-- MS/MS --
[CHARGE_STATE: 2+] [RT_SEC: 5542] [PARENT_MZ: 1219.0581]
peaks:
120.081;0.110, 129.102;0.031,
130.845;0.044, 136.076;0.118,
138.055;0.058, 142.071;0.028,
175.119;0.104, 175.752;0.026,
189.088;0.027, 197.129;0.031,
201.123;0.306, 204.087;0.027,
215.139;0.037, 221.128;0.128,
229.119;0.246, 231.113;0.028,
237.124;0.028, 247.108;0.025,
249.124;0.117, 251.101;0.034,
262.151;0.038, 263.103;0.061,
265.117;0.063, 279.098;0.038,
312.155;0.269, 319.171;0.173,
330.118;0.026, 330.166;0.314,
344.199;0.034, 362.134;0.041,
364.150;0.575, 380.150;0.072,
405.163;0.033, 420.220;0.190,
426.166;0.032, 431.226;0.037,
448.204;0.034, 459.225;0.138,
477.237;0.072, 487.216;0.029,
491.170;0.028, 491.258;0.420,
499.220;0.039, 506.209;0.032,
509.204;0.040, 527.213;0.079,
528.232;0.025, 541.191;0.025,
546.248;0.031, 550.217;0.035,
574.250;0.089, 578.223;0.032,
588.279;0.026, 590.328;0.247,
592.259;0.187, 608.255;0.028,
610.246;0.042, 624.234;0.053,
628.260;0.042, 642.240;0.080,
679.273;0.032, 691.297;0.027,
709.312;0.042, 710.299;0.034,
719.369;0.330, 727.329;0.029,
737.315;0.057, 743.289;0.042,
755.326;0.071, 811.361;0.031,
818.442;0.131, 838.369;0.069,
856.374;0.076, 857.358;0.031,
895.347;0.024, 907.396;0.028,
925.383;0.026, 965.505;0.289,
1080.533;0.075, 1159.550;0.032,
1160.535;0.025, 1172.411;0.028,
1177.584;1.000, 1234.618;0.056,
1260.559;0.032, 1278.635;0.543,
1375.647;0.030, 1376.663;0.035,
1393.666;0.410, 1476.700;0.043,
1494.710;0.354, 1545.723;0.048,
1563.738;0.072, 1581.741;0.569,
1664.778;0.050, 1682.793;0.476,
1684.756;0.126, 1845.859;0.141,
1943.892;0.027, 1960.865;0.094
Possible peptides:
- DITFDYTSTDTPDFVEVATGSR [0.99]
PTMs: none
Protein match: Ribulose bisphosphate carboxylase large chain (rbcL, A0A6B7IIP2)
Protein positions: 467-488
Precursor neutral mass: 2436.102 Da
Order not fixed by the main ion series: D1-I2
What each peak is: 120.081 (F immonium), 136.076 (Y immonium), 175.119 (y1), 189.088 (internal-TS), 197.129 (internal-IT-18), 201.123 (a2), 215.139 (internal-IT), 221.128 (internal-TF-28), 229.119 (b2), 231.113 (internal-TF-18), 237.124 (internal-YT-28), 247.108 (internal-YT-18), 249.124 (internal-TF), 251.101 (internal-DY-28), 262.151 (y2), 263.103 (internal-FD), 265.117 (internal-YT), 279.098 (internal-DY), 312.155 (b3-18), 319.171 (y3), 330.166 (b3), 364.150 (internal-TFD), 405.163 (internal-TSTD), 420.220 (y4), 426.166 (internal-FDY), 459.225 (b4-18), 477.237 (b4), 491.258 (y5), 527.213 (internal-TFDY), 574.250 (b5-18), 590.328 (y6), 592.259 (b5), 719.369 (y7), 727.329 (a6), 737.315 (b6-18), 755.326 (b6), 818.442 (y8), 838.369 (b7-18), 856.374 (b7), 965.505 (y9), 1080.533 (y10), 1177.584 (y11), 1278.635 (y12), 1375.647 (y13-18), 1393.666 (y13), 1476.700 (y14-18), 1494.710 (y14), 1563.738 (y15-18), 1581.741 (y15), 1664.778 (y16-18), 1682.793 (y16), 1845.859 (y17), 1960.865 (y18)

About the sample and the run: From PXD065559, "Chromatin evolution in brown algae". Nuclei isolation and acid extraction of histones, TCA precipitation, short run on 14% SDS-PAGE, in-gel trypsin digestion; nanoLC-MS/MS on C18 with Orbitrap Astral (DDA, HCD) or Orbitrap Exploris 480. Conditions of this sample: organism: Undaria pinnatifida; medium: Provasoli enriched seawater; extract: acid-extracted histones, in-gel trypsin digest; method: Orbitrap Astral, data-dependent acquisition. The digesting enzyme was trypsin. Fragmentation was done with HCD.